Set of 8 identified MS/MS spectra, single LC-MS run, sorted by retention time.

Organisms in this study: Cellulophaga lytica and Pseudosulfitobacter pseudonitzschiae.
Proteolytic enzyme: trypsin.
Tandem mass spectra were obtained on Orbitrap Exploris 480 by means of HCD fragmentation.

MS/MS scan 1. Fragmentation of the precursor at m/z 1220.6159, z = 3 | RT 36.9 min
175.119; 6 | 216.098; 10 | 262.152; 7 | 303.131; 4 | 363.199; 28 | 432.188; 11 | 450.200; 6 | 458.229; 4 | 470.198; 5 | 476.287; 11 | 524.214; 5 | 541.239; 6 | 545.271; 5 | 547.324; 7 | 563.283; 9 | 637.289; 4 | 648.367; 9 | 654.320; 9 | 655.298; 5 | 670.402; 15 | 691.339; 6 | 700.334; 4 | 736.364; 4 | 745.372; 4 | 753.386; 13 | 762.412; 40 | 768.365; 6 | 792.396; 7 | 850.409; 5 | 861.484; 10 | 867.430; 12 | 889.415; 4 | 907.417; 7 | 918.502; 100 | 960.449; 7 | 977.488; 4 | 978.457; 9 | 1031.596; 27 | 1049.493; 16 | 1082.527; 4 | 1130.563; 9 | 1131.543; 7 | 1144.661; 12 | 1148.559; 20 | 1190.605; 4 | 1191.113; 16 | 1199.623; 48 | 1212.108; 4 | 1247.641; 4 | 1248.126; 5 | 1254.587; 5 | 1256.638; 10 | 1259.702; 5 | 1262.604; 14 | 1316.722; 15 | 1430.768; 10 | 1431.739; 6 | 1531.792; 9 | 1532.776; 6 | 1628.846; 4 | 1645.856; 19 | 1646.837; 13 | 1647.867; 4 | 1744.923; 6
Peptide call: SQSFIQTDAAVNPGNSGGALVNTNGDLIGVNTAITSR (prob. 99%)
Formula: C153H251N47O57
Mass error: +2.0 ppm
Matched intensity: 79%
Backbone bonds with an ion: 27 of 36
Measured neutral mass: 3658.826 Da
What each peak is: 175.119: y1, 216.098: b2, 262.152: y2, 303.131: b3, 363.199: y3, 432.188: b4-H2O, 450.200: b4, 458.229: int(IQTD), 470.198: int(PGNSGG), 476.287: y4, 545.271: b5-H2O, 547.324: y5, 563.283: b5, 648.367: y6, 691.339: b6, 762.412: y7, 792.396: b7, 861.484: y8, 889.415: b8-H2O, 907.417: b8, 918.502: y9, 960.449: b9-H2O, 978.457: b9, 1031.596: y10, 1049.493: b10, 1130.563: b11-H2O, 1131.543: b11-NH3, 1144.661: y11, 1148.559: b11, 1190.605: y25-H2O++, 1191.113: y25-NH3++, 1199.623: y25++, 1247.641: y26-H2O++, 1248.126: y26-NH3++, 1256.638: y26++, 1259.702: y12, 1262.604: b12, 1316.722: y13, 1430.768: y14, 1645.856: y16, 1744.923: y17

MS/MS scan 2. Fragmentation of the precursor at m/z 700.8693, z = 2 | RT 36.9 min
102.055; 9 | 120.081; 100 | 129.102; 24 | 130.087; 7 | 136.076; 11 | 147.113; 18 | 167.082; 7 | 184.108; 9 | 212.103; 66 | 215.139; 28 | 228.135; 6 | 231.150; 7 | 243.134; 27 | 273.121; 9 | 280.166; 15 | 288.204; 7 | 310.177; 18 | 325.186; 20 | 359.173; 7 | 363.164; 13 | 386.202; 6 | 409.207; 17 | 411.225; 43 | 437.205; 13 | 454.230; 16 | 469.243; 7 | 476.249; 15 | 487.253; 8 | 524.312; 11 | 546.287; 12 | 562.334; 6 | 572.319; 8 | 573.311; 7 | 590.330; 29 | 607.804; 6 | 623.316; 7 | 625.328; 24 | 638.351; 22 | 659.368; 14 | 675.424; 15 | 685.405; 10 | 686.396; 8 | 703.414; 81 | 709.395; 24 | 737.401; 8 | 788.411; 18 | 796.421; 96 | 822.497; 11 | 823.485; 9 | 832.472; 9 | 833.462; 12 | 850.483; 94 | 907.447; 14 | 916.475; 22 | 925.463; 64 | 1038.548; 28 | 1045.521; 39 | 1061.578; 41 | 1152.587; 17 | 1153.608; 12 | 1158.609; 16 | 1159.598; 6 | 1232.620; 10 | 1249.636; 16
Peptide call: ELIEQEIEELR (prob. 90%)
Formula: C60H101N15O23
Mass error: +3.3 ppm
Matched intensity: 15%
Backbone bonds with an ion: 7 of 10
Measured neutral mass: 1399.724 Da
What each peak is: 102.055: a1, 215.139: a2, 243.134: b2, 288.204: y2, 386.202: y6-NH3++, 546.287: y4, 659.368: y5, 788.411: y6, 916.475: y7, 1045.521: y8, 1158.609: y9
Apparently also in the isolation window: KVNTFIFPNLESANITYK (3+), giving 147.113: y1, 310.177: y2, 411.225: y3, 524.312: y4, 590.330: b5, 638.351: y5, 703.414: b6, 796.421: y7, 850.483: b7, 925.463: y8, 1038.548: y9, 1061.578: b9, 1152.587: y10, 1249.636: y11

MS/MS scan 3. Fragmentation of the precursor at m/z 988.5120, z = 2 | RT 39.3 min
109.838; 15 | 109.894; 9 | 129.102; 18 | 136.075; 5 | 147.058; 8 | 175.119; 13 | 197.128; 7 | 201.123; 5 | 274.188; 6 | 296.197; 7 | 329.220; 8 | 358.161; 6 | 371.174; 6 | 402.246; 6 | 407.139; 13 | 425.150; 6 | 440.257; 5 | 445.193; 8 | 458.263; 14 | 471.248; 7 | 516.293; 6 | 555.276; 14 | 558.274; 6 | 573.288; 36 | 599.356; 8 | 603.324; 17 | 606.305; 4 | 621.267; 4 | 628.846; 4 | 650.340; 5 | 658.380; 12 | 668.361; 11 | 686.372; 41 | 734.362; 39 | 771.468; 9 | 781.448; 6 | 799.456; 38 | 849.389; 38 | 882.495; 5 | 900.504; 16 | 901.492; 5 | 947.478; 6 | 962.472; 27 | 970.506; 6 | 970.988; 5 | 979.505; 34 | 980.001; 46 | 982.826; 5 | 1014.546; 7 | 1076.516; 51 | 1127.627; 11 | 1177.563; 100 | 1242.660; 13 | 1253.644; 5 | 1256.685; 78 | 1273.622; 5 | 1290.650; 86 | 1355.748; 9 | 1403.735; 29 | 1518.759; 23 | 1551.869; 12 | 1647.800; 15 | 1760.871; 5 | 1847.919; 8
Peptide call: YSC[+71.0371]PVVPLVNTLDTEVR (prob. 90%)
Measured neutral mass: 1975.009 Da
What each peak is: 136.075: Imm-Y, 175.119: y1, 274.188: y2, 296.197: int(PVV), 371.174: int(C[+71.0371]PV), 407.139: b3-H2O, 425.150: b3, 445.193: int(DTEV), 621.267: b5, 628.846: y11++, 947.478: y8, 979.505: precursor-H2O++, 980.001: precursor-NH3++, 1256.685: y11, 1355.748: y12, 1551.869: y14

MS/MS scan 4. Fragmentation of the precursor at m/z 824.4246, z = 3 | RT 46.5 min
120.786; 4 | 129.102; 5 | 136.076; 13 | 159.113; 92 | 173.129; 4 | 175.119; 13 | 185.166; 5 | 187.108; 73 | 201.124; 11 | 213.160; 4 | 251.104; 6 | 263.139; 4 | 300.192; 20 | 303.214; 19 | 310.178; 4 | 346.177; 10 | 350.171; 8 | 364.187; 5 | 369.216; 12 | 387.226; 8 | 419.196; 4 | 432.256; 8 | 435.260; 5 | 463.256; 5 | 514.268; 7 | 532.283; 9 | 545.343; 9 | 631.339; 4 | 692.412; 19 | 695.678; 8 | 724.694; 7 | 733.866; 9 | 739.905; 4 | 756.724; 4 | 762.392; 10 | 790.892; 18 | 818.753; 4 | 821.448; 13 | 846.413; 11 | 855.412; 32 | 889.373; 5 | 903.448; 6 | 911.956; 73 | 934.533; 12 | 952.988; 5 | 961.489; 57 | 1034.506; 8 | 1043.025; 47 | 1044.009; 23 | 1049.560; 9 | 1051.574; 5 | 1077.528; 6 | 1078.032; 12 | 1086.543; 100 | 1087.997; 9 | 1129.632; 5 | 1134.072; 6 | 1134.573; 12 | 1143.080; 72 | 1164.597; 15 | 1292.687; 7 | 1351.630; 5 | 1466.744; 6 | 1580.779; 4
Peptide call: SVLSYVLENC[+71.0371]KDDLEFLEKR (prob. 90%)
Measured neutral mass: 2470.252 Da
What each peak is: 136.076: Imm-Y, 159.113: a2, 173.129: int(LS-CO), 175.119: y1, 185.166: int(VL-CO), 187.108: b2, 201.124: int(LS), 213.160: int(VL), 251.104: int(SY), 263.139: int(YV), 300.192: b3, 303.214: y2, 346.177: int(LSY-H2O), 350.171: int(SYV), 364.187: int(LSY), 369.216: b4-H2O, 387.226: b4, 432.256: y3, 463.256: int(VLSY), 532.283: b5-H2O, 545.343: y4, 631.339: b6-H2O, 692.412: y5, 724.694: y17+++, 733.866: y11++, 762.392: y18+++, 790.892: y12++, 818.753: precursor-NH3+++, 821.448: y6, 846.413: y13-H2O++, 855.412: y13++, 903.448: y14-NH3++, 911.956: y14++, 934.533: y7, 952.988: y15-NH3++, 961.489: y15++, 1034.506: y16-NH3++, 1043.025: y16++, 1049.560: y8, 1077.528: y17-H2O++, 1078.032: y17-NH3++, 1086.543: y17++, 1134.072: y18-H2O++, 1134.573: y18-NH3++, 1143.080: y18++, 1164.597: y9, 1292.687: y10, 1466.744: y11, 1580.779: y12

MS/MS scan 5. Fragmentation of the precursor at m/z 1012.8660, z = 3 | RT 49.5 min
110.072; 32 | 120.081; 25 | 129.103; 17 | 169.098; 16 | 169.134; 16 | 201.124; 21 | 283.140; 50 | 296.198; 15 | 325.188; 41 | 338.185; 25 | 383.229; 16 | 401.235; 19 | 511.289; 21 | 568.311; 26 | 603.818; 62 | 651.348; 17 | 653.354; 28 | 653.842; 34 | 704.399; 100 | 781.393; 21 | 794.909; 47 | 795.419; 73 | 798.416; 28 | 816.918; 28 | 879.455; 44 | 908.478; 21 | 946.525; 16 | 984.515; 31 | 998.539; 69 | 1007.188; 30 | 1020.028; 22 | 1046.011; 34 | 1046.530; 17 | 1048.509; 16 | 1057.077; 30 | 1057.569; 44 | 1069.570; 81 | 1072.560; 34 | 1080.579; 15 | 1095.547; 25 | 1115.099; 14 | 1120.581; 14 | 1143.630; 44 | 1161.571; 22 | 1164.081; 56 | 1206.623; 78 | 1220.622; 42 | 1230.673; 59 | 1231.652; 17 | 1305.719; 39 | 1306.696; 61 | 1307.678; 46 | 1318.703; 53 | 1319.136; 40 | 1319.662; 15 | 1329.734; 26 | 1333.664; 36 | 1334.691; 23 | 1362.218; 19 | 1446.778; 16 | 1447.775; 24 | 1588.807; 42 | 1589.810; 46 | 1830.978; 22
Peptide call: VTLSPVLHVNADDAEAVVHASLFALEYR (prob. 99%)
Formula: C137H214N36O42
Mass error: +1.5 ppm
Matched intensity: 41%
Backbone bonds with an ion: 16 of 27
Measured neutral mass: 3035.576 Da
What each peak is: 110.072: Imm-H, 120.081: Imm-F, 201.124: b2, 296.198: b3-H2O, 338.185: y2, 383.229: b4-H2O, 401.235: b4, 603.818: y10++, 651.348: y5, 653.354: y11++, 781.393: b15++, 798.416: y6, 816.918: b16++, 984.515: b19++, 998.539: y8, 1007.188: precursor-NH3+++, 1020.028: b20++, 1046.011: y19++, 1069.570: y9, 1095.547: y20++, 1164.081: y21++, 1206.623: y10, 1220.622: y22++, 1305.719: y11, 1362.218: y25++, 1830.978: b18

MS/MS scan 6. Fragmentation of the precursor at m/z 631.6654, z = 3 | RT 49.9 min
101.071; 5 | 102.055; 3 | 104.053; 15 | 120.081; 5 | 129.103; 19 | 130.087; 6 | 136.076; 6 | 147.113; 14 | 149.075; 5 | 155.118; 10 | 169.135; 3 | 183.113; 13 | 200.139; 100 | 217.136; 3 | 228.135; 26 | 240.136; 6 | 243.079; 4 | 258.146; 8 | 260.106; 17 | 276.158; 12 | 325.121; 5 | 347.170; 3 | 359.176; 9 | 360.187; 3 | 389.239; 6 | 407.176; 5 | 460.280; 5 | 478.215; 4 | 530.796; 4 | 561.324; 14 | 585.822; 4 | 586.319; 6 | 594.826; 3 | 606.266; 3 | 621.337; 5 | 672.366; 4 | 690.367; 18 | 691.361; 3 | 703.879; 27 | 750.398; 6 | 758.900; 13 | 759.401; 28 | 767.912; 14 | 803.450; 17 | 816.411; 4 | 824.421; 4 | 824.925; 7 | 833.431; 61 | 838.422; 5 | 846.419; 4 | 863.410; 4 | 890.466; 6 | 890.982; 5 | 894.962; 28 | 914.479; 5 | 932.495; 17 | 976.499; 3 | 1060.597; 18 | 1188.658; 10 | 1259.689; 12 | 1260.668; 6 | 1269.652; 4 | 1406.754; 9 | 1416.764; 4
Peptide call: NLMQFAQKELETALEK (prob. 99%)
Formula: C83H137N21O27S
Mass error: +1.6 ppm
Matched intensity: 79%
Backbone bonds with an ion: 14 of 15
Measured neutral mass: 1891.974 Da
What each peak is: 101.071: Imm-Q, 102.055: Imm-E, 104.053: Imm-M, 120.081: Imm-F, 129.103: y1-H2O, 130.087: y1-NH3, 147.113: y1, 200.139: a2, 228.135: b2, 258.146: y2-H2O, 260.106: int(MQ), 276.158: y2, 347.170: int(QFA), 359.176: b3, 389.239: y3, 407.176: int(MQF), 460.280: y4, 478.215: int(MQFA), 530.796: y9++, 561.324: y5, 585.822: y10-H2O++, 586.319: y10-NH3++, 594.826: y10++, 621.337: y11-H2O++, 672.366: y6-H2O, 690.367: y6, 703.879: y12++, 758.900: y13-H2O++, 759.401: y13-NH3++, 767.912: y13++, 803.450: y7, 824.421: y14-H2O++, 824.925: y14-NH3++, 833.431: y14++, 914.479: y8-H2O, 932.495: y8, 1060.597: y9, 1188.658: y10, 1259.689: y11, 1406.754: y12

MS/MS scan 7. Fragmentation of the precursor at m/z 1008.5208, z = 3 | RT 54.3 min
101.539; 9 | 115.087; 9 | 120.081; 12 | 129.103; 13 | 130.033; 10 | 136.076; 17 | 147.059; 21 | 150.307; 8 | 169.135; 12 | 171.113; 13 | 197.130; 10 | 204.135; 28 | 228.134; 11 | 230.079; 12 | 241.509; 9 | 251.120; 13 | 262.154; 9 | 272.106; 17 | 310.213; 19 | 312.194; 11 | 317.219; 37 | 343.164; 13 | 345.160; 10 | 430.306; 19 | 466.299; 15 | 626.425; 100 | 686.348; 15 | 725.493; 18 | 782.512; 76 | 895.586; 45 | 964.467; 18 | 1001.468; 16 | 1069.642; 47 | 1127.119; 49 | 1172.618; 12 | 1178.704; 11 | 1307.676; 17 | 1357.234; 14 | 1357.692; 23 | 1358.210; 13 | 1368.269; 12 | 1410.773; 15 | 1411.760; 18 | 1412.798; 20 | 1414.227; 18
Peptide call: MFPC[+71.0371]STLLEGEYGLNDLC[+71.0371]IGVPVILGK (prob. 90%)
Measured neutral mass: 3022.541 Da
What each peak is: 120.081: Imm-F, 129.103: y1-H2O, 136.076: Imm-Y, 169.135: int(VP-CO), 171.113: int(GL), 197.130: int(VP), 204.135: y2, 228.134: int(LN), 230.079: int(ND), 251.120: a2, 272.106: int(PC[+71.0371]), 310.213: int(PVI), 317.219: y3, 343.164: int(LND), 345.160: int(C[+71.0371]IG), 430.306: y4, 626.425: y6, 725.493: y7, 782.512: y8, 895.586: y9, 964.467: b8, 1069.642: y10

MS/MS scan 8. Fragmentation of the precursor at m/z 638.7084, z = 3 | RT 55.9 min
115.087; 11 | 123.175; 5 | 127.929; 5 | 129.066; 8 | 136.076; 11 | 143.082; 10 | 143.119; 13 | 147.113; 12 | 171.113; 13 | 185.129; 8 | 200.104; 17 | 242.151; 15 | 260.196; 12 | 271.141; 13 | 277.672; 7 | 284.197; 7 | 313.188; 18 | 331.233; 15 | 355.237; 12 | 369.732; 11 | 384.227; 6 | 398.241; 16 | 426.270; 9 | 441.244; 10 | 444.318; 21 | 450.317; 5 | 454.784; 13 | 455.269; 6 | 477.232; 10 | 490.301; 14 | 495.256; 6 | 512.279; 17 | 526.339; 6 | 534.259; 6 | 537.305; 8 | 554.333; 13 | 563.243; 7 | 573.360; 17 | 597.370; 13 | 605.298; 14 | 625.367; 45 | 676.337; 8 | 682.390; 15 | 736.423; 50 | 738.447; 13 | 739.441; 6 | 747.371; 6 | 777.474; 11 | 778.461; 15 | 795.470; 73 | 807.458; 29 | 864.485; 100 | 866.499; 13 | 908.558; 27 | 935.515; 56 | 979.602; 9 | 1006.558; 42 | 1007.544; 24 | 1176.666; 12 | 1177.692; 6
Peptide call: IGIAAQALGIAAGAYELALK (prob. 99%)
Formula: C88H148N22O25
Mass error: +2.5 ppm
Matched intensity: 76%
Backbone bonds with an ion: 18 of 19
Measured neutral mass: 1913.103 Da
What each peak is: 115.087: int(AA-CO), 129.066: int(AG), 136.076: Imm-Y, 143.082: int(AA), 143.119: a2, 147.113: y1, 171.113: b2, 185.129: int(IA), 200.104: int(AQ), 242.151: int(GIA), 260.196: y2, 271.141: int(AAQ), 284.197: b3, 313.188: int(QAL), 331.233: y3, 355.237: b4, 384.227: int(IAAQ), 426.270: b5, 444.318: y4, 477.232: int(AYEL), 537.305: b6-NH3, 554.333: b6, 573.360: y5, 597.370: a7, 625.367: b7, 736.423: y6, 738.447: b8, 777.474: b9-H2O, 795.470: b9, 807.458: y7, 864.485: y8, 908.558: b10, 935.515: y9, 979.602: b11, 1006.558: y10, 1176.666: y12